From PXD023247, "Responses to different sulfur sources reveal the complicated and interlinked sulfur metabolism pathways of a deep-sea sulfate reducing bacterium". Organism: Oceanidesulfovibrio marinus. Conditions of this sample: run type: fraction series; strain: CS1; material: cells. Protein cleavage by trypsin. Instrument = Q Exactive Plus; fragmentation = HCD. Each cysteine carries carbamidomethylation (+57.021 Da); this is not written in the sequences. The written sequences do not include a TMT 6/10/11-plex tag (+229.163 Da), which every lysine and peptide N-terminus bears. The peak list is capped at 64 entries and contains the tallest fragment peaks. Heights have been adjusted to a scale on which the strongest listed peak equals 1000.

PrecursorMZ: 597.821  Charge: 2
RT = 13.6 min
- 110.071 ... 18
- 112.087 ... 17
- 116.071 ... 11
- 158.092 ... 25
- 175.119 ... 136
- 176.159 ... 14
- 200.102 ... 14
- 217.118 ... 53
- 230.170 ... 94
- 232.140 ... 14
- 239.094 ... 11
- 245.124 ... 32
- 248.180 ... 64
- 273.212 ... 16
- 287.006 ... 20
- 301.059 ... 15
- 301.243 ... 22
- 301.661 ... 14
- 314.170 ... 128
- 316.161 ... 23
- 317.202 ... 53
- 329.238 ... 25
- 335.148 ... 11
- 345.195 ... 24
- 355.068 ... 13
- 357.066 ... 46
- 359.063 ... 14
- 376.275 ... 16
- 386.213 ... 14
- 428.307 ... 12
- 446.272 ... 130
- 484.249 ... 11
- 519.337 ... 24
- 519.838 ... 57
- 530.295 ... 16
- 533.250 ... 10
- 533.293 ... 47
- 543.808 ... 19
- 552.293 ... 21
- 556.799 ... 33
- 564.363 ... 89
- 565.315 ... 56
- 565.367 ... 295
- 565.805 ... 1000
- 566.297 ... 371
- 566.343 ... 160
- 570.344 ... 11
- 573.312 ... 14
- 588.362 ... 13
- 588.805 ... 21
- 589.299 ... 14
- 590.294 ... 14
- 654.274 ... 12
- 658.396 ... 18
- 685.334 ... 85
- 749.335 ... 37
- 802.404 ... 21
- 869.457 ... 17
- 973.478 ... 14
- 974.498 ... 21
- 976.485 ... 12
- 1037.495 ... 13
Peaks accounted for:
- y1 +R, 175.119
- b1 +V, 329.238
- b2 +V, 428.307
- b4 +TE, 658.396
- y1-NH3, 158.092
- y6-H2O, 749.335
- y7-CH4SO, 802.404
- a1, 301.243
- precursor-H2O^2+, 588.805
- precursor-NH3^2+, 589.299
- immonium R-NH3, 112.087
- cleaved tag, 230.170
ID: VVTENTM[+15.9949]R
ID confidence: high
Modifications: oxidation on M7; Formula: C46[13C]4H88N13[15N]O17S; Calculated monoisotopic mass: 1193.6277 Da; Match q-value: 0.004; Species: Oceanidesulfovibrio marinus; Precursor neutral mass: 1193.627 Da